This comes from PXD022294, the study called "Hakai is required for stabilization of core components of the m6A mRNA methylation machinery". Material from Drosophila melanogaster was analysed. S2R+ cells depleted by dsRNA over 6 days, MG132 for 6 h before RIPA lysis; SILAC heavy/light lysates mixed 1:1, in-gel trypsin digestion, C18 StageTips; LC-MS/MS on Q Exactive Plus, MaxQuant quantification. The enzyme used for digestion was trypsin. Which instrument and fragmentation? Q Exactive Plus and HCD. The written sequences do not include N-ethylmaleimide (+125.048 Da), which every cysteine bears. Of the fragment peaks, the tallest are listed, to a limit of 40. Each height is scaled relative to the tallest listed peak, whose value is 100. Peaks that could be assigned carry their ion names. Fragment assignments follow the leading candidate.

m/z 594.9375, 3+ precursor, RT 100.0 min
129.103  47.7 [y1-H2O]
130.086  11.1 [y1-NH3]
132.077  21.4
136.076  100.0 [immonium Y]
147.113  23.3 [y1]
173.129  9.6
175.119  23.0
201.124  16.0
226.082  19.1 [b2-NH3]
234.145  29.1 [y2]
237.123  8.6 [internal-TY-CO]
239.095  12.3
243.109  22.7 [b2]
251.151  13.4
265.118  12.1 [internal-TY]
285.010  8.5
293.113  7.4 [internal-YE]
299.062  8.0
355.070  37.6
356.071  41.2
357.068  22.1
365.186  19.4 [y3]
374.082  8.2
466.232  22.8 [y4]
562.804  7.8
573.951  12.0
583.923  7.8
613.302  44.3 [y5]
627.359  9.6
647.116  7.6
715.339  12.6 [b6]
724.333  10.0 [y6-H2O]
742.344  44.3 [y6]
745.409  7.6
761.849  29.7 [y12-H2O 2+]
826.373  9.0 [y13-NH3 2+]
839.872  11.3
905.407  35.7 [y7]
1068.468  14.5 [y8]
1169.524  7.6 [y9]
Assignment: NQQDKTYYEFTMSK, 99%
Modifications: none | Chemical formula: C78H115N19O27S | Monoisotopic mass: 1781.7931 Da | Error: -1.3 ppm | Matched intensity: 65% | Observed mass: 1781.791 Da | Residues the ladder does not order: N1-Q2, Q3-K5